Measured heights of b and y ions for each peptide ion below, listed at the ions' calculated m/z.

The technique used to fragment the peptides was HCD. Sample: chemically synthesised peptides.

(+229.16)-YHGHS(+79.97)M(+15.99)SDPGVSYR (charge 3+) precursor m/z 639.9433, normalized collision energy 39
175.119 14 y1
265.650 2 b2^2
294.161 1 b3^2
338.182 3 y2
339.682 8 y6^2
362.690 11 b4^2
393.234 11 b1
397.196 26 y7^2
425.214 9 y3
514.229 2 y9^2
524.283 3 y4
530.292 15 b2
581.304 6 y5
587.314 23 b3
620.736 3 b8^2
678.357 100 y6
724.373 4 b4
880.416 4 y8

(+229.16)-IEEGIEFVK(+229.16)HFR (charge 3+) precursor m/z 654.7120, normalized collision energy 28
175.119 71 y1
322.187 21 y2
343.254 41 b1
408.756 10 y4^2
458.290 13 y5^2
459.246 23 y3
472.297 31 b2
531.824 83 y6^2
596.345 16 y7^2
601.339 31 b3
652.887 10 y8^2
658.361 35 b4
681.398 60 y9^2
745.919 36 y10^2
752.445 84 b9^2
771.445 32 b5
810.441 92 y11^2
816.504 20 y4
820.974 57 b10^2
894.508 100 b11^2
900.488 66 b6
915.573 13 y5
1047.556 18 b7
1062.641 12 y6
1146.624 11 b8
1191.684 15 y7
1361.789 8 y9
1490.832 5 y10

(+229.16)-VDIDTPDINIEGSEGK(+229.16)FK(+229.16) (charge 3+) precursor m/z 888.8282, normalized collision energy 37
329.239 32 b1
376.276 68 y1
440.805 5 y3^2
444.266 91 b2
469.315 20 y4^2
523.344 20 y2
533.837 9 y5^2
557.350 23 b3
577.353 7 y6^2
605.863 36 y7^2
670.385 18 y8^2
672.377 100 b4
726.927 11 y9^2
773.424 86 b5
783.948 14 y10^2
840.490 20 y11^2
937.624 16 y4
946.530 18 y13^2
985.504 55 b7
997.054 14 y14^2
1054.567 14 y15^2
1066.666 7 y5
1098.588 11 b8
1210.720 27 y7
1212.631 7 b9
1339.762 14 y8

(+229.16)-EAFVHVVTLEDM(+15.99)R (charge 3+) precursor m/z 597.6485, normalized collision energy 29
175.119 2 y1
322.154 17 y2
407.226 100 b5^2
430.250 1 b2
437.181 2 y3
456.761 47 b6^2
506.295 18 b7^2
556.819 8 b8^2
558.279 7 y9^2
566.224 5 y4
577.318 10 b3
613.361 1 b9^2
676.387 46 b4
677.882 3 b10^2
679.308 6 y5
735.396 19 b11^2
780.356 20 y6
813.446 7 b5
879.424 29 y7
912.514 1 b6
978.492 11 y8

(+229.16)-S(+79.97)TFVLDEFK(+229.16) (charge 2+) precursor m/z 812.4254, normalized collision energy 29
376.276 56 y1
397.169 56 b1
498.216 5 b2
523.344 44 y2
645.285 16 b3
652.387 100 y3
744.353 39 b4
767.414 55 y4
857.437 16 b5
880.498 60 y5
972.464 33 b6
979.566 26 y6
1101.507 6 b7
1126.635 13 y7
1227.682 26 y8
1248.575 5 b8

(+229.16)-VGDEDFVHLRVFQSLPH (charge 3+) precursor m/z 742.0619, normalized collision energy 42
156.077 100 y1
253.130 42 y2
329.239 10 b1
386.260 3 b2
501.287 19 b3
564.780 8 b8^2
621.322 2 b9^2
630.330 5 b4
699.372 6 b10^2
745.357 25 b5
748.907 2 b11^2
822.441 3 b12^2
886.470 5 b13^2
892.425 11 b6
929.986 2 b14^2
991.493 10 b7
1096.626 1 y9
1128.552 2 b8

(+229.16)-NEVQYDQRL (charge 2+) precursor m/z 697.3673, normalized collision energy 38
132.102 1 y1
288.203 5 y2
344.213 11 b1
416.262 100 y3
473.256 27 b2
531.289 2 y4
572.324 20 b3
694.352 2 y5
700.383 20 b4
822.410 2 y6
863.446 5 b5
921.479 4 y7
978.473 32 b6
1050.521 2 y8
1106.532 2 b7

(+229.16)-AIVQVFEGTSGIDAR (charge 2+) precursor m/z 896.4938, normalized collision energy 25
175.119 8 y1
246.156 100 y2
301.207 20 b1
361.183 3 y3
414.291 29 b2
513.360 25 b3
531.289 2 y5
618.321 3 y6
641.418 21 b4
719.368 2 y7
740.487 24 b5
776.390 17 y8
905.432 6 y9
1016.598 15 b7
1052.501 17 y10
1073.619 3 b8
1151.569 11 y11
1174.667 4 b9
1279.628 14 y12
1378.696 16 y13
1431.804 4 b12
1491.780 9 y14
1546.831 33 b13
1617.869 2 b14